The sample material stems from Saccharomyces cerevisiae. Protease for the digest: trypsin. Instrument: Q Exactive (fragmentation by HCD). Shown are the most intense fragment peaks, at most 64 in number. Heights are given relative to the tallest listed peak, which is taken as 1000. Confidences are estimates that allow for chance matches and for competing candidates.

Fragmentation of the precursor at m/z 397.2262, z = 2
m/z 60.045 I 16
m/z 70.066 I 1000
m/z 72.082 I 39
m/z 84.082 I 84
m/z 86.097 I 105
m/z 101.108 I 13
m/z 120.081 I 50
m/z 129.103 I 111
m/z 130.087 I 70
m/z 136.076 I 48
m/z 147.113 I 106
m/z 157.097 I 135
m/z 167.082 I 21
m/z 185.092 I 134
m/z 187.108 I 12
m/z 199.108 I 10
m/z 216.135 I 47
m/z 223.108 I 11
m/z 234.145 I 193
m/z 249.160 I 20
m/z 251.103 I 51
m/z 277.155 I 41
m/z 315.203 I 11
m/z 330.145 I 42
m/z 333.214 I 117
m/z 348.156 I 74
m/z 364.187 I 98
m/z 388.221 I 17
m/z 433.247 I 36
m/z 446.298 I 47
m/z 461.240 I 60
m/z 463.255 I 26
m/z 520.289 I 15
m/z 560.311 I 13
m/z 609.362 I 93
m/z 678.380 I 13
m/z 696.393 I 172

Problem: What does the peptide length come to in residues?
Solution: Length: 7 residues.

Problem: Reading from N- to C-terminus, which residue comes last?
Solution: Lysine (K).

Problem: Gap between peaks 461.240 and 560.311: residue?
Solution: The observed gap, 99.071, agrees with the residue mass of valine (V), 99.068.

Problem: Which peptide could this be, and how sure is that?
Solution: PSYIVSK, probability 99%

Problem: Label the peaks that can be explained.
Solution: y1 (147.11), y2 (234.15), y3 (333.21), y4 (446.30), y5 (609.36), y6 (696.39), b2 (185.09), b3 (348.16), b4 (461.24), b5 (560.31), y1-H2O (129.10), y1-NH3 (130.09), y2-H2O (216.14), y3-H2O (315.20), y6-H2O (678.38), b2-H2O (167.08), b3-H2O (330.15), a2 (157.10), a4 (433.25), p-H2O++ (388.22), internal-VS (187.11), internal-SY-CO (223.11), internal-YI-CO (249.16), internal-SY (251.10), internal-YI (277.16), internal-SYI (364.19), internal-SYIV (463.26), imm. S (60.05), imm. P (70.07), imm. V (72.08), imm. K-NH3 (84.08), imm. L/I (86.10), imm. K (101.11), imm. Y (136.08)

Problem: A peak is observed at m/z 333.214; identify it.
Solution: What appears at m/z 333.214 is y3, namely the last 3 residues (VSK), charge 1+.